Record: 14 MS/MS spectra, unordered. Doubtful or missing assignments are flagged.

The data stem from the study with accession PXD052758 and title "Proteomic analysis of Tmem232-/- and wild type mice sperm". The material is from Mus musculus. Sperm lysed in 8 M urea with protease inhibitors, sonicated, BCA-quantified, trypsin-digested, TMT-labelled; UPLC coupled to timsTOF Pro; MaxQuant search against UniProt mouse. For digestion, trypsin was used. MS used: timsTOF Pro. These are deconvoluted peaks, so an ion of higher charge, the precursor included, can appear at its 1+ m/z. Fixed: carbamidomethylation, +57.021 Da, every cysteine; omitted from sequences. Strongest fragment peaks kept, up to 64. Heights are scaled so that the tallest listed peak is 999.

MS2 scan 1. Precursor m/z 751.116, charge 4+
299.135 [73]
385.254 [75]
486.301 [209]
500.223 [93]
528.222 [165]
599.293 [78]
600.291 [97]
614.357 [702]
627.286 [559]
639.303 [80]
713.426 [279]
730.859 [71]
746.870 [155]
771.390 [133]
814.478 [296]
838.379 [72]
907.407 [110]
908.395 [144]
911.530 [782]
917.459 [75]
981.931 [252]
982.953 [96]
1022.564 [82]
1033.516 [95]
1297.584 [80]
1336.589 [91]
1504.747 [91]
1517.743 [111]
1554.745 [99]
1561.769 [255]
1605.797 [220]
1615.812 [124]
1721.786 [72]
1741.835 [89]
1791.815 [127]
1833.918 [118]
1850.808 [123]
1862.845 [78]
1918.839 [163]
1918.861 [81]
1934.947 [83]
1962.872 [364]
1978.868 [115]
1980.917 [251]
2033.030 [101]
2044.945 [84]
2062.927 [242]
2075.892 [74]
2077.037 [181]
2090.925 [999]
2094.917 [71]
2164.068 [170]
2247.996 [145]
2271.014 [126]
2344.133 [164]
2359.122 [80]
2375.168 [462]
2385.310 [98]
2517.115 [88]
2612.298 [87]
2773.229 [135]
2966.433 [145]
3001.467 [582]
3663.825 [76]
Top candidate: FGGEHVPNSPFQVTALAGDQPTVQTPLR plus a calcium ion in place of two protons (+37.947 Da), site not determined
Estimated confidence: 90%
Not ruled out: none close
Fragment annotation:
385.254 y3+
486.301 y4+
614.357 y5+
713.426 y6+
814.478 y7+
911.530 y8+
1504.747 y14+
1605.797 y15+
2077.037 y19+
2164.068 y20+
2375.168 y22+
528.222 b5+
627.286 b6+
838.379 b8+
1297.584 b12+
1962.872 b19+
981.931 b19++
2090.925 b20+
1022.564 y9-NH3+
907.407 b9-H2O+
908.395 b9-NH3+
2271.014 b22-H2O+
500.223 a5+
599.293 a6+
2062.927 a20+
746.870 prec-NH3++++
299.135 PNS internal

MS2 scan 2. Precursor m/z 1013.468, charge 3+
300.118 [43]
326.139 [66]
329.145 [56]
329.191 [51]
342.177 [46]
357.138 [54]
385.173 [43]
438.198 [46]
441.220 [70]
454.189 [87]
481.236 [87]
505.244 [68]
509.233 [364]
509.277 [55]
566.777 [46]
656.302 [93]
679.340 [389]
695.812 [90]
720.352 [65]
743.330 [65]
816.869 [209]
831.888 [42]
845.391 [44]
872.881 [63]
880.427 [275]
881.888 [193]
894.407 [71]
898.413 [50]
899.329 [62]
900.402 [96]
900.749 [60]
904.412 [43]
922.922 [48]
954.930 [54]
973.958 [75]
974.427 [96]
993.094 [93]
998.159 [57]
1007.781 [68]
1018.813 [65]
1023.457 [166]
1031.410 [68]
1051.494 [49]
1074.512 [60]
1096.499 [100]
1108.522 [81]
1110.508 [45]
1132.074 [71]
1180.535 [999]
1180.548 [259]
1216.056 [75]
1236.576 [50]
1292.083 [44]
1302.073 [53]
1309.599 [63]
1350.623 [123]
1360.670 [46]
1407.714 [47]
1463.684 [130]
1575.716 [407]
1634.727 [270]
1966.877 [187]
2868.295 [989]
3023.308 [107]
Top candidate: GLP[Oxidation]GPP[Oxidation]GAP[Oxidation]GPQGFQGPPGEPGEPGGSGPMGPR
Estimated confidence: 35%
Not ruled out: none close
Fragment annotation:
329.191 y3+
1575.716 y17+
816.869 y18++
1180.535 y25++
1216.056 y26++
2868.295 y31+
679.340 b8+
1074.512 b12+
1463.684 b16+
1023.457 y11-H2O+
974.427 y21-NH3++
1292.083 y28-H2O++
1007.781 prec-NH3+++
438.198 P[Oxidation]GPP[Oxidation]G internal
509.233 P[Oxidation]GPP[Oxidation]GA internal

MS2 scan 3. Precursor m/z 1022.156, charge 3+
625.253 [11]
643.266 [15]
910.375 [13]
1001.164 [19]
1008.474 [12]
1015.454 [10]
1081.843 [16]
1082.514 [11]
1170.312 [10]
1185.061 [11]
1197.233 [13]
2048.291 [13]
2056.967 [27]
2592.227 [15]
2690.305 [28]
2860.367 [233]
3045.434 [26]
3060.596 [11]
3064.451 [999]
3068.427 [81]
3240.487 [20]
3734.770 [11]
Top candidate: GFP[Oxidation]GPPGPDGLP[Oxidation]GSM[Oxidation]GPP[Oxidation]GTPSVDHGFLVTR
Estimated confidence: 20%
Not ruled out: GFP[Oxidation]GPPGPDGLP[Oxidation]GSMGP[Oxidation]P[Oxidation]GTPSVDHGFLVTR (10%)
Fragment annotation, taking the likeliest candidate:
2056.967 y20+
2690.305 y27+
2860.367 y29+
1008.474 b11+
3064.451 prec+

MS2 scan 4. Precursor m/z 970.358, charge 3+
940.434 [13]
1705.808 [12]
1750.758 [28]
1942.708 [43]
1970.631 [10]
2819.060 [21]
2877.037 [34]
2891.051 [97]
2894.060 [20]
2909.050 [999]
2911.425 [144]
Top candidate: GKDPCEEECP[Oxidation]GSSMGYMSQSAQYEK with a calcium ion in place of two protons (+37.947 Da); the site is not settled
Estimated confidence: 25%
Not ruled out: GKDP[Oxidation]CEEECPGSSMGYMSQSAQYEK with a calcium ion in place of two protons (+37.947 Da) (unlocalised) (5%)
Fragment annotation, taking the likeliest candidate:
940.434 y8+
2909.050 prec+

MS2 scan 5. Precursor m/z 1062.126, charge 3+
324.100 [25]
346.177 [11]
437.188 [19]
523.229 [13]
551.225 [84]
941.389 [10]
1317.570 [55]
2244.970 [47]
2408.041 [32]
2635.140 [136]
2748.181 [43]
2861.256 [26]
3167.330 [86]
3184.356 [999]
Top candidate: YCLNPEYPELSEPTHNHHPHN[Deamidated]YYNSA
Estimated confidence: 20%
Not ruled out: YCLNPEYPELSEPTHN[Deamidated]HHPHNYYNSA (20%); YCLNPEYPELSEPTHNHHPHNYYN[Deamidated]SA (15%)
Fragment annotation, taking the likeliest candidate:
2244.970 y19+
2408.041 y20+
1317.570 y22++
2748.181 y23+
2861.256 y24+
324.100 b2+
437.188 b3+
551.225 b4+
3184.356 prec+

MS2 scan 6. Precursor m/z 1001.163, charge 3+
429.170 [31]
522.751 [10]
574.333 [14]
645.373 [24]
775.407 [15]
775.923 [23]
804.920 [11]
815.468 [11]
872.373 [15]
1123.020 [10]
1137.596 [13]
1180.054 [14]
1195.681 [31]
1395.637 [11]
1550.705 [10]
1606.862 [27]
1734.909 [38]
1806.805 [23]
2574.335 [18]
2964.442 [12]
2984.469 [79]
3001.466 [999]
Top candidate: GDAGQP[Oxidation]GEKGP[Oxidation]P[Oxidation]GAQGPP[Oxidation]GSP[Oxidation]GPLGIAGLTGAR
Estimated confidence: 35%
Not ruled out: none close
Fragment annotation:
574.333 y6+
645.373 y7+
815.468 y9+
1195.681 y13+
775.407 y17++
1606.862 y18+
1734.909 y19+
1137.596 y25++
429.170 b5+
1395.637 b15+
1806.805 b20+
3001.466 prec+

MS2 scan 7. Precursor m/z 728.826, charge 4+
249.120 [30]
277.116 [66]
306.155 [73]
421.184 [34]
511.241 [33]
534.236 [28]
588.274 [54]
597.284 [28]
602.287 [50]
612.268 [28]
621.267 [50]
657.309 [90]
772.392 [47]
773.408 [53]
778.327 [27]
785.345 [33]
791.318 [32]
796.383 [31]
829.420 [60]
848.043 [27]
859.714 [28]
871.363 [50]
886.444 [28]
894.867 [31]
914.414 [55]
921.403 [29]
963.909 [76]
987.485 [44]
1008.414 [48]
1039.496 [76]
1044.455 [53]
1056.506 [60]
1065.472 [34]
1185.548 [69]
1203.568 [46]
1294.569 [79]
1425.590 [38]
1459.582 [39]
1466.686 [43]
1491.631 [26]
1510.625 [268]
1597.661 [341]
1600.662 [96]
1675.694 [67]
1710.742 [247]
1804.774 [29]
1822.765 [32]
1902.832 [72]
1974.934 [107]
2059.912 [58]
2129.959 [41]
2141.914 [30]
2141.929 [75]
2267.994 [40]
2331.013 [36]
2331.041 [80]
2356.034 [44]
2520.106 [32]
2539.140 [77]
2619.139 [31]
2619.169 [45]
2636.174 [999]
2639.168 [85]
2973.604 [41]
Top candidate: FEPGQSHAGVVQYSHN[Deamidated]QMQEHVDMR
Estimated confidence: 65%
Not ruled out: FEPGQSHAGVVQYSHNQ[Deamidated]MQEHVDMR (20%)
Fragment annotation, taking the likeliest candidate:
306.155 y2+
421.184 y3+
657.309 y5+
914.414 y7+
1425.590 y11+
1675.694 y13+
1902.832 y15+
2129.959 y18+
1065.472 y18++
785.345 y20+++
2539.140 y22+
2636.174 y23+
277.116 b2+
2619.139 y23-NH3+
249.120 a2+

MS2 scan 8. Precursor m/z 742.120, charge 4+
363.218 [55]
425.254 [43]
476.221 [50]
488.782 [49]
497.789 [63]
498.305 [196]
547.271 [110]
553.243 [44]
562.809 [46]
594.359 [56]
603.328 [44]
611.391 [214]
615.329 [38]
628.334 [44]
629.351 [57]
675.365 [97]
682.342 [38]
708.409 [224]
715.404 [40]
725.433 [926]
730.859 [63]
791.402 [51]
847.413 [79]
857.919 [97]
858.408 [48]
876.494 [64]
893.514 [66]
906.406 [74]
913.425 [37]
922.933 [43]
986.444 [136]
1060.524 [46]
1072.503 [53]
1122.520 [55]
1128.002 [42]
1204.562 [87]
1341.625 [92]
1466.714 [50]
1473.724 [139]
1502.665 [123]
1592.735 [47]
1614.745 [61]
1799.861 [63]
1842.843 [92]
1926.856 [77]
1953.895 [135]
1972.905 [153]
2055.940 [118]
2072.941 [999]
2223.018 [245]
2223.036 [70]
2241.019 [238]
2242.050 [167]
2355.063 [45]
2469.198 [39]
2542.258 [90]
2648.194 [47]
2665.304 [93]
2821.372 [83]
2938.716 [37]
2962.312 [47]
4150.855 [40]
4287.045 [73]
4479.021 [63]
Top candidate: [Delta:H(2)C(2)]-KFPVLNPATEEVICHVEEGDKADVDK
Estimated confidence: 85%
Not ruled out: none close
PTMs: an acetaldehyde adduct on the N-terminus; Explained intensity: 65%
Fragment annotation:
547.271 y5+
675.365 y6+
847.413 y8+
1204.562 y11+
1341.625 y12+
1614.745 y14+
1842.843 y16+
986.444 y17++
2072.941 y18+
1072.503 y19++
2241.019 y20+
2355.063 y21+
498.305 b4+
611.391 b5+
725.433 b6+
363.218 b6++
893.514 b8+
497.789 b9++
913.425 y16-NH3++
1953.895 y17-H2O+
2055.940 y18-NH3+
2223.018 y20-H2O+
594.359 b5-NH3+
708.409 b6-NH3+
876.494 b8-NH3+
488.782 b9-H2O++

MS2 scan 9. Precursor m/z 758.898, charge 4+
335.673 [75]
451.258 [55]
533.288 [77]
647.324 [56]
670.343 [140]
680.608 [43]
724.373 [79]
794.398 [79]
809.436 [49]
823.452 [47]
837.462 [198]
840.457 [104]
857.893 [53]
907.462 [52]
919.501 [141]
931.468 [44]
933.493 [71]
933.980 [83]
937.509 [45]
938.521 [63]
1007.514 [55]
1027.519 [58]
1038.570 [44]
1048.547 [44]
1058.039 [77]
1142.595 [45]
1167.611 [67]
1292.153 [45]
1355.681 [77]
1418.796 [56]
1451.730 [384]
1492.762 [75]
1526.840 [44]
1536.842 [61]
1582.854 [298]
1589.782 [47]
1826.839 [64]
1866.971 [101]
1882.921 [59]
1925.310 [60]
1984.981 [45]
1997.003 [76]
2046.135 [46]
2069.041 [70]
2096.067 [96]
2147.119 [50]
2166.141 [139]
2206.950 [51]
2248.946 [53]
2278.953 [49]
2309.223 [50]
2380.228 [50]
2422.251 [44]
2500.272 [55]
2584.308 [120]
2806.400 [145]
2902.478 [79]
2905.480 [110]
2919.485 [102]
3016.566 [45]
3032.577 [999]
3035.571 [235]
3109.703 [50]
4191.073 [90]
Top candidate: LLSHCLLVTLASHHPADFT[Dehydrated]PAVHASLDK
Estimated confidence: 55%
Not ruled out: LLSHCLLVTLASHHPAD[Dehydrated]FTPAVHASLDK (20%); LLSHCLLVT[Dehydrated]LASHHPADFTPAVHASLDK (5%)
Fragment annotation, taking the likeliest candidate:
533.288 y5+
670.343 y6+
335.673 y6++
840.457 y8+
937.509 y9+
1167.611 y11+
794.398 y15++
1882.921 y18+
2309.223 y22+
2422.251 y23+
2806.400 y26+
2919.485 y27+
451.258 b4+
724.373 b6+
837.462 b7+
1582.854 b14+
933.493 b17++
2096.067 b19+
1048.547 b19++
2500.272 b23+
919.501 y9-H2O+
2902.478 y27-NH3+
1451.730 y27-NH3++
3032.577 prec+

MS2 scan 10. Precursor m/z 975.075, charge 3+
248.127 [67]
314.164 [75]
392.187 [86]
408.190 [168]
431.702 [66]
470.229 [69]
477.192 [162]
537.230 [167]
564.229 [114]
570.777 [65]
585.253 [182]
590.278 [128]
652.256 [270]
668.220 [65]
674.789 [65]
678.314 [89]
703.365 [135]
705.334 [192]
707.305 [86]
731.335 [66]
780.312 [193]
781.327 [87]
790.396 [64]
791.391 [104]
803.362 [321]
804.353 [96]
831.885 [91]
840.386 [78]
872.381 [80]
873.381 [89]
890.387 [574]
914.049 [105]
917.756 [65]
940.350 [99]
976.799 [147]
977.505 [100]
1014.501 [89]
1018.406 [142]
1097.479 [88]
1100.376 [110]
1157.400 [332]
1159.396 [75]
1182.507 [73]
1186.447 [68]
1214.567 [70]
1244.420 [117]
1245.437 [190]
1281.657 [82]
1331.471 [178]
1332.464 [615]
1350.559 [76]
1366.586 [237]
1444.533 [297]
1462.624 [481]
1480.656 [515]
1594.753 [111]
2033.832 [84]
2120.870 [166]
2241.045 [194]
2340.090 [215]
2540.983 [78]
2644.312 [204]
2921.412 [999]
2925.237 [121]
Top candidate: [Delta:H(2)C(2)]-ASPTSDFASPTYDLISSGCCQDETCK
Estimated confidence: 80%
Not ruled out: none close
Fragment annotation:
408.190 y3+
537.230 y4+
652.256 y5+
780.312 y6+
940.350 y7+
1100.376 y8+
1157.400 y9+
1244.420 y10+
1331.471 y11+
1444.533 y12+
2033.832 y17+
2120.870 y18+
2540.983 y22+
470.229 b5+
585.253 b6+
803.362 b8+
890.387 b9+
1366.586 b13+
872.381 b9-H2O+
590.278 PTYDL internal
703.365 PTYDLI internal
873.381 b9-H2O+ isotope

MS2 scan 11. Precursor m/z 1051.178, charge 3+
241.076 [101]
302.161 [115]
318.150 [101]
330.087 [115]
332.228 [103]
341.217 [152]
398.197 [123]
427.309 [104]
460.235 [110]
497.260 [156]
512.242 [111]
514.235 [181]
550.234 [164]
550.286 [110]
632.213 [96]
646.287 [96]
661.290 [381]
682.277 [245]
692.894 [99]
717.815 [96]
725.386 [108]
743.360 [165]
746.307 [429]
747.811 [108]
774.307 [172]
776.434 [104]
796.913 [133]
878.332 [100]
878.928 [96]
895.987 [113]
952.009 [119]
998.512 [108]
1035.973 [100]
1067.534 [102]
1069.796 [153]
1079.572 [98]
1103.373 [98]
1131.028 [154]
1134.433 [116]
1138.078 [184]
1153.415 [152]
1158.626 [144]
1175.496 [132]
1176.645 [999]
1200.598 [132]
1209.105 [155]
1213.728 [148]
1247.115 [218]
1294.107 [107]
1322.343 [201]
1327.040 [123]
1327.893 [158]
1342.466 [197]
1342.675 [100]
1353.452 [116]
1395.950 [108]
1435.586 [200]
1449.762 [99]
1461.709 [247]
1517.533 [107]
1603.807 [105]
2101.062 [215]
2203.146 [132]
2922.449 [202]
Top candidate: MVNSVEGCADDALAGLVASN[Deamidated]PDLQLLQGHR
Estimated confidence: 40%
Not ruled out: MVN[Deamidated]SVEGCADDALAGLVASNPDLQLLQGHR (20%)
Fragment annotation, taking the likeliest candidate:
497.260 y4+
1176.645 y10+
1449.762 y13+
725.386 y13++
952.009 y18++
1138.078 y22++
1158.626 y10-H2O+
1209.105 y23-H2O++
514.235 b5-NH3+
341.217 AGLV internal

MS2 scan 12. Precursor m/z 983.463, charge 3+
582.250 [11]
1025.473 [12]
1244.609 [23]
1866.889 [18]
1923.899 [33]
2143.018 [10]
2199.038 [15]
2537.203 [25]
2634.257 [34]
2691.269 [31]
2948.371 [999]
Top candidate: GEAGPP[Oxidation]GPAGFAGPPGADGQP[Oxidation]GAKGEP[Oxidation]GDTGVK
Estimated confidence: 35%
Not ruled out: none close
Fragment annotation:
1244.609 y13+
1866.889 y20+
1923.899 y21+
2199.038 y24+
2537.203 y28+
2634.257 y29+
2691.269 y30+
582.250 b7+
1025.473 b12+
2948.371 prec+

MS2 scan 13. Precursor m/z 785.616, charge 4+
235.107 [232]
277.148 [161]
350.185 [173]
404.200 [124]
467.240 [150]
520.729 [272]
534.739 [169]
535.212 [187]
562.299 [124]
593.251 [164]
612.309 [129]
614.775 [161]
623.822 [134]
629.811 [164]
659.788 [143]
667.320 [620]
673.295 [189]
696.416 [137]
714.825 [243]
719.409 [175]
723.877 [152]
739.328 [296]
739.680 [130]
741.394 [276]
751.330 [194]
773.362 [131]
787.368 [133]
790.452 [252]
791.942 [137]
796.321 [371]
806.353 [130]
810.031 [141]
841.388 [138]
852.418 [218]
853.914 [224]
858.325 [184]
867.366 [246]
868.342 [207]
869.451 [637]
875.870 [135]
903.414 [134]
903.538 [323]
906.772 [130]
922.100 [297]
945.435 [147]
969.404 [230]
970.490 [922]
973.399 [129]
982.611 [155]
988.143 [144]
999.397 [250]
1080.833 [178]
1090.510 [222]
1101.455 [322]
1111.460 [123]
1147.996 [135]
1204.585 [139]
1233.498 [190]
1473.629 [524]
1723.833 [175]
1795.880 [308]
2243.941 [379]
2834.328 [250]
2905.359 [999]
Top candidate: AYAAN[Deamidated]SHQEQMLAQYVESFTQGSIEAHK
Estimated confidence: 60%
Not ruled out: AYAANSHQ[Deamidated]EQMLAQYVESFTQGSIEAHK (25%)
Fragment annotation, taking the likeliest candidate:
741.394 y7+
869.451 y8+
970.490 y9+
1204.585 y11+
667.320 y12++
1723.833 y15+
2834.328 y25+
945.435 y25+++
2905.359 y26+
235.107 b2+
973.399 b9+
1101.455 b10+
673.295 b12++
852.418 y8-NH3+
853.914 y15-NH3++

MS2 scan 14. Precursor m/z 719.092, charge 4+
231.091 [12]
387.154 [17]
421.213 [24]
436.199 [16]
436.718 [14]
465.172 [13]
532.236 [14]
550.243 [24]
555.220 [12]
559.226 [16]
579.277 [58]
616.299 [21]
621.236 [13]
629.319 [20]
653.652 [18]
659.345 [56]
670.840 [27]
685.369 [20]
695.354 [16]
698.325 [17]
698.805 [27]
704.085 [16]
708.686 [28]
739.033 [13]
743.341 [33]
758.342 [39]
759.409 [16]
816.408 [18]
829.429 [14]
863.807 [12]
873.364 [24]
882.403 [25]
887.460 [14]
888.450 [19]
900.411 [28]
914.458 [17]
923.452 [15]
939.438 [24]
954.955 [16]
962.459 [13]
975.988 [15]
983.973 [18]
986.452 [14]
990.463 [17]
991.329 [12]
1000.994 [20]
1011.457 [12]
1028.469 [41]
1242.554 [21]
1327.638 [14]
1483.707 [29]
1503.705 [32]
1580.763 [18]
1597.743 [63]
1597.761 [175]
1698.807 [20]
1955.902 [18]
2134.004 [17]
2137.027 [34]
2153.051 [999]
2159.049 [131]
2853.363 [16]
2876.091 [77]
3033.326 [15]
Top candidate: KYESAYGTQFTPCQLLLDHANN[Deamidated]SSK
Estimated confidence: 80%
Not ruled out: KYESAYGTQFTPCQLLLDHAN[Deamidated]NSSK (15%)
Fragment annotation, taking the likeliest candidate:
436.199 y4+
550.243 y5+
758.342 y7+
873.364 y8+
986.452 y9+
670.840 y12++
1597.761 y14+
1698.807 y15+
923.452 y16++
421.213 b3+
579.277 b5+
900.411 b8+
1028.469 b9+
1000.994 b17++
532.236 y5-H2O+
1483.707 y13-NH3+
1580.763 y14-NH3+
1955.902 y17-H2O+
882.403 b8-H2O+
1011.457 b9-NH3+